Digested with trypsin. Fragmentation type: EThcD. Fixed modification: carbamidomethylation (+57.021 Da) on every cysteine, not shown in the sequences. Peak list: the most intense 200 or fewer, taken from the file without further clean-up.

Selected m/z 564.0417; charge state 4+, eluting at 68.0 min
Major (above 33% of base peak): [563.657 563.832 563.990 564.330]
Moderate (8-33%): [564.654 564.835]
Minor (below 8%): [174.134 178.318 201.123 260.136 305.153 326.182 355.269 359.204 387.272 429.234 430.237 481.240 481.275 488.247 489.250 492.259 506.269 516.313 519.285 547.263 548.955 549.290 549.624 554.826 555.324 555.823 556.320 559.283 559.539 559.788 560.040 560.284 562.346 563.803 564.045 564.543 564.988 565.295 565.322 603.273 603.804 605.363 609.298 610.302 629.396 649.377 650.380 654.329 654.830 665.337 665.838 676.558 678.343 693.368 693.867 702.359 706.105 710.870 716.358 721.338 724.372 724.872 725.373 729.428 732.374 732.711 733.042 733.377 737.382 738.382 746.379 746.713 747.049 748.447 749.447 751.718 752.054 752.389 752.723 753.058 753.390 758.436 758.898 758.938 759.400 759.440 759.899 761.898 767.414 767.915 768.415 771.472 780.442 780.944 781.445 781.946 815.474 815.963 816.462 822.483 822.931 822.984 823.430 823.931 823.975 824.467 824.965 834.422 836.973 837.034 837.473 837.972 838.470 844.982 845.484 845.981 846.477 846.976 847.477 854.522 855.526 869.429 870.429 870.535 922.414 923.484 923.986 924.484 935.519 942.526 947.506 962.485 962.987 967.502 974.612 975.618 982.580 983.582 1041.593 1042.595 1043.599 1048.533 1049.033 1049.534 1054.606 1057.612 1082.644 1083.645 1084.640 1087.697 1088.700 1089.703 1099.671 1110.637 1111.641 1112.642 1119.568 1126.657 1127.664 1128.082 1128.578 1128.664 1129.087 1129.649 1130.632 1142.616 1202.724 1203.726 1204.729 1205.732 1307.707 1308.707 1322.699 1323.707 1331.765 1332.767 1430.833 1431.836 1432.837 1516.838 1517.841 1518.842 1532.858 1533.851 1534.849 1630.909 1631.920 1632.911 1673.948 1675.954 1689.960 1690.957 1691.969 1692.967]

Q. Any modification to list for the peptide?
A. No, none to report.

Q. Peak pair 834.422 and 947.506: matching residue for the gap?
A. A gap of 113.084 fits leucine or isoleucine (L/I), residue mass 113.084.

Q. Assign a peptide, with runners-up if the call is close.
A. LAELCQHHSITLLQPSSYR
Certainty: confident, 99%

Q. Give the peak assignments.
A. b(14)^3+ at 548.96 | y(5) at 609.30 | b(14)^3+ isotope at 549.29 | c(18)^2+ isotope at 1049.03 | c(13)^2+ at 767.41 | c(13)^2+ isotope at 767.92 | b(14)^3+ 2nd isotope at 549.62 | y(5) isotope at 610.30 | z(6) at 721.34 | precursor-H2O^4+ at 559.54 | precursor^4+ at 564.05 | precursor-NH3^4+ at 559.79 | b(13)^2+ at 758.90 | b(14)^2+ isotope at 823.43 | precursor^3+ at 751.72 | b(14)^2+ at 822.93 | precursor-NH3^4+ isotope at 560.04 | c(18)^2+ at 1048.53 | c(7) at 869.43 | y(5)^2+ at 305.15 | b(13)^2+ isotope at 759.40 | c(16)^2+ 2nd isotope at 924.48 | c(9)^2+ at 547.26 | c(11)^2+ at 654.33 | c(18)^2+ 2nd isotope at 1049.53 | c(12)^2+ at 710.87 | b(14)^2+ 2nd isotope at 823.93 | b(13)^3+ at 506.27 | b(12)^2+ at 702.36 | c(13)^2+ 2nd isotope at 768.42 | z(12)^2+ at 693.37 | c(11)^2+ isotope at 654.83 | z(8) at 947.51 | z(7) at 834.42 | c(16)^2+ at 923.48 | z(12)^2+ isotope at 693.87 | c(16)^2+ isotope at 923.99 | z(16)^2+ isotope at 962.99 | b(13)^2+ 2nd isotope at 759.90 | z(13)^2+ at 761.90 | c(10)^2+ at 603.80 | c(7) isotope at 870.43 | z(16)^2+ at 962.49
Likely interfering peptide: RKPYSVILLDEVEK/3 at m/z 563.66, with y(6) at 732.37 | y(9) at 1057.61 | y(11) at 1307.71 | y(13) at 1532.86